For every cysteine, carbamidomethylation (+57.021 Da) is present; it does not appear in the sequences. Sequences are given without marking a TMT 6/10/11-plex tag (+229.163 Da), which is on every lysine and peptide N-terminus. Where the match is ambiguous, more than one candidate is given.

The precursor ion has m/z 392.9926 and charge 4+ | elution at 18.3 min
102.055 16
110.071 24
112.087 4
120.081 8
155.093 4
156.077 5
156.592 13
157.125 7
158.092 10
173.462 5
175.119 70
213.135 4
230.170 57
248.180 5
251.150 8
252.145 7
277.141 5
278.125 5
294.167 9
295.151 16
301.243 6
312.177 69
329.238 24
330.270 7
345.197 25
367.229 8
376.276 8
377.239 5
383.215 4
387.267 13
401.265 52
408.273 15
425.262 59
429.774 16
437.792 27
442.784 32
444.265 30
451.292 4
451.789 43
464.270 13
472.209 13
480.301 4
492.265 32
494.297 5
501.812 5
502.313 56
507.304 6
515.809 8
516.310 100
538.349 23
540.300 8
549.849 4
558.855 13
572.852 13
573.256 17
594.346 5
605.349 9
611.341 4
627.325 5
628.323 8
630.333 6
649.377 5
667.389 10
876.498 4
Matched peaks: E immonium = 102.055, H immonium = 110.071, R-NH3 immonium = 112.087, y2 2+ = 156.592, y1-NH3 = 158.092, y1 = 175.119, y3 2+ = 213.135, tag ion = 230.170, internal LH = 251.150, y2-H2O = 294.167, y2-NH3 = 295.151, a1 = 301.243, y2 = 312.177, b1 = 329.238, b3 2+ = 401.265, y3 = 425.262, b4-H2O 2+ = 442.784, b2 = 444.265, b4 2+ = 451.789, b5-H2O 2+ = 507.304, b5 2+ = 516.310, y4 = 538.349, b6 2+ = 572.852, y5-H2O = 649.377, y5 = 667.389
Possible identities:
* VDKTELLHR, probability 0.99
Calculated monoisotopic mass: 1567.9452 Da
Matched intensity: 63%
Cleavages seen: 8 of 8
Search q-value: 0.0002
Measured neutral mass: 1567.941 Da
Order not shown by the fragments: none

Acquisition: Sample origin: Homo sapiens. The sample: material: sperm from semen; clinical group: normal. Protease used: trypsin. Instrument: Orbitrap Fusion (fragmentation by HCD).